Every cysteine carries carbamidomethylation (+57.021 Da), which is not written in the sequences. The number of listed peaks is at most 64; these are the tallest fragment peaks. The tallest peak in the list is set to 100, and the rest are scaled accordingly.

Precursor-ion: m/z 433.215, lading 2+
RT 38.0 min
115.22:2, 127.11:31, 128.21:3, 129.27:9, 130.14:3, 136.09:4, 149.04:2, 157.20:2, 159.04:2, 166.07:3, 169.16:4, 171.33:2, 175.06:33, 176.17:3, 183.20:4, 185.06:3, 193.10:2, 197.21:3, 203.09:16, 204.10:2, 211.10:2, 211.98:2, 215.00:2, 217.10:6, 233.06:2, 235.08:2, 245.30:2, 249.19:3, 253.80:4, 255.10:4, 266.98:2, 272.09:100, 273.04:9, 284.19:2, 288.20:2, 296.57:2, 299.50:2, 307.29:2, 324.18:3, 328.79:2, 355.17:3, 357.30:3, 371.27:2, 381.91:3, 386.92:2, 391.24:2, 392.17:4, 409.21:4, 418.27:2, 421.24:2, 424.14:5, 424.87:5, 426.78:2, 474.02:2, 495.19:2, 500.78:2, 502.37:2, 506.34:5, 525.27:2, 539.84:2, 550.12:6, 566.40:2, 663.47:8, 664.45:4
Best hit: AMLYDPR [0.99]
Modifications: none | Elemental formula: C38H60N10O11S | Calculated mass: 864.4164 Da | Matched intensity: 46% | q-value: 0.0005 | Order taken from the database: A1-M2, Y4-D5, P6-R7
Labelled peaks: 272.09 is y2, 175.06 is y1 or a2, 203.09 is b2, 550.12 is y4, 255.10 is y2-NH3, 136.09 is immonium Y, 185.06 is b2-H2O

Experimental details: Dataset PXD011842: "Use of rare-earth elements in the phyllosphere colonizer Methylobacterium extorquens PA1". Biological source: Methylorubrum extorquens PA1. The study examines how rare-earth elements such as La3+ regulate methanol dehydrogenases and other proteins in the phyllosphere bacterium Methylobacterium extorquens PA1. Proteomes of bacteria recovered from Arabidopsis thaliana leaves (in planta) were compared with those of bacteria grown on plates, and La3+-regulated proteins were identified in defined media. Experimental condition: strain: PA1; material: bacterial cells; setting: in planta (Arabidopsis thaliana phyllosphere). Peptides were generated by digestion with trypsin. Instrument: Orbitrap Fusion (fragmentation by HCD). Expect fragment mass errors of up to 0.5 m/z.